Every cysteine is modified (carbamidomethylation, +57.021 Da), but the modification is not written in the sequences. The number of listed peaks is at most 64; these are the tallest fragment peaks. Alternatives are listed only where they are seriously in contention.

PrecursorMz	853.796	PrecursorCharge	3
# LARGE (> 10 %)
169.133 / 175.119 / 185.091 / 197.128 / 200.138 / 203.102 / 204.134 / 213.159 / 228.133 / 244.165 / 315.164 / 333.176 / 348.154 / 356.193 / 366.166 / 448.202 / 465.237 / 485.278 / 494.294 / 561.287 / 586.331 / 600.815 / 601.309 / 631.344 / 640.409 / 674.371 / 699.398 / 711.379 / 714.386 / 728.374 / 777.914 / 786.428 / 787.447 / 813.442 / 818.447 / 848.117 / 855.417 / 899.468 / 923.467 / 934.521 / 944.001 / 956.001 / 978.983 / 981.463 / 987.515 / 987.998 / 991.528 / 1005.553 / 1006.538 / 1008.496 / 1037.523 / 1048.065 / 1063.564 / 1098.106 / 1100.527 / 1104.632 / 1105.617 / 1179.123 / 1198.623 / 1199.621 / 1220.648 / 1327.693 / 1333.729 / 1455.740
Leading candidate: TTYVLALKDVPGTHEFLLLDEGK
Confidence: 99%
Intensity explained: 62%
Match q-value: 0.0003
Neutral mass: 2558.366 Da
Assignments:
ion	m/z
y2	204.13
y3	333.18
y4	448.20
y5	561.29
y6	674.37
y7	787.45
y8	934.52
y9	1063.56
y10(2+)	600.82
y13	1455.74
y13(2+)	728.37
y14(2+)	777.91
y16(2+)	899.47
y17(2+)	956.00
y18(2+)	991.53
y19(2+)	1048.07
y21(2+)	1179.12
y21(3+)	786.43
b2	203.10
b3	366.17
b4	465.24
b9	1005.55
b10	1104.63
b15(2+)	813.44
y3-H2O	315.16
y22-H2O(2+)	1220.65
b2-H2O	185.09
b3-H2O	348.15
b6-H2O	631.34
b22-NH3(2+)	1198.62
precursor-NH3(3+)	848.12
internal VP-CO	169.13
internal VP	197.13
internal VL	213.16

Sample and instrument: Sample from Nicotiana benthamiana. The sample: material: leaf; treatment: vehicle (DMSO). The digestion used trypsin. For these measurements the instrument was Q Exactive and fragmentation was done by HCD.